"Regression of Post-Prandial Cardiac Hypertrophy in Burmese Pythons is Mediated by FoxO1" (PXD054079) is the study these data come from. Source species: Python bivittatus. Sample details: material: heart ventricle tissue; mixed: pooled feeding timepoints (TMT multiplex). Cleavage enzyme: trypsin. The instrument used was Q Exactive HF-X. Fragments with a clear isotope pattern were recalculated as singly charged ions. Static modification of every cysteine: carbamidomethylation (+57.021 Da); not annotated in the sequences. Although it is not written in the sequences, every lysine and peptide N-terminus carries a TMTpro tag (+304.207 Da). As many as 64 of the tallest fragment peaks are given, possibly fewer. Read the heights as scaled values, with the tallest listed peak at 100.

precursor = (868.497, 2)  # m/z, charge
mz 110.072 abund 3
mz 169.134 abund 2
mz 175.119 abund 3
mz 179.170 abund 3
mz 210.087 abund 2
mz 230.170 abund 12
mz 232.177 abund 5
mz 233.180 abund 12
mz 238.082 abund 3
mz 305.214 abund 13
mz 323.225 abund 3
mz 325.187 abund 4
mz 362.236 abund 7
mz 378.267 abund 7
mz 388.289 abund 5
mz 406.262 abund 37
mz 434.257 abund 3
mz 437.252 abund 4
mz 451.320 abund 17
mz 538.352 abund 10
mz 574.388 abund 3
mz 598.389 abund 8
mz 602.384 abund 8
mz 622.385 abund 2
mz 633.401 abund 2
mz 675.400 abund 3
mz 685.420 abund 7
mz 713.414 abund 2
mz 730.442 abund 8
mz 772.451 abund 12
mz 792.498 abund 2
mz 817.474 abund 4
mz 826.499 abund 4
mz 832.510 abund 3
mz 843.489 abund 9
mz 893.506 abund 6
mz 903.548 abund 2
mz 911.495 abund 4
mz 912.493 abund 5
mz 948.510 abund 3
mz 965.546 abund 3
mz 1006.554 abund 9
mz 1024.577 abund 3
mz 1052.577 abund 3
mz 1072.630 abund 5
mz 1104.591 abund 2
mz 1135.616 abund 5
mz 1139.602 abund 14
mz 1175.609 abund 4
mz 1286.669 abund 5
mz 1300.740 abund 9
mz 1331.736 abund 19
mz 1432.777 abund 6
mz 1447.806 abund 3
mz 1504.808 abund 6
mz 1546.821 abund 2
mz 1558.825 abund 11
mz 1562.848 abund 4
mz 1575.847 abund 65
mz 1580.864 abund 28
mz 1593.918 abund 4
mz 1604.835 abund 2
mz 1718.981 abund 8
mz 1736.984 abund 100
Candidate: TPVQYASFSK
Match confidence: 99%
Mods: only the fixed ones | Share of listed intensity explained: 26% | Backbone bonds with an ion: 8 of 9 | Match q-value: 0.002 | Protein's organism: Python bivittatus | Order not shown by the fragments: P2-V3
Identified fragments: {"305.214": "cleaved tag", "325.187": "int(PVQ)", "378.267": "a1", "406.262": "b1", "451.320": "y1", "538.352": "y2", "574.388": "a3", "602.384": "b3", "685.420": "y3", "713.414": "b4-NH3", "730.442": "b4", "772.451": "y4", "843.489": "y5", "893.506": "b5", "1006.554": "y6"}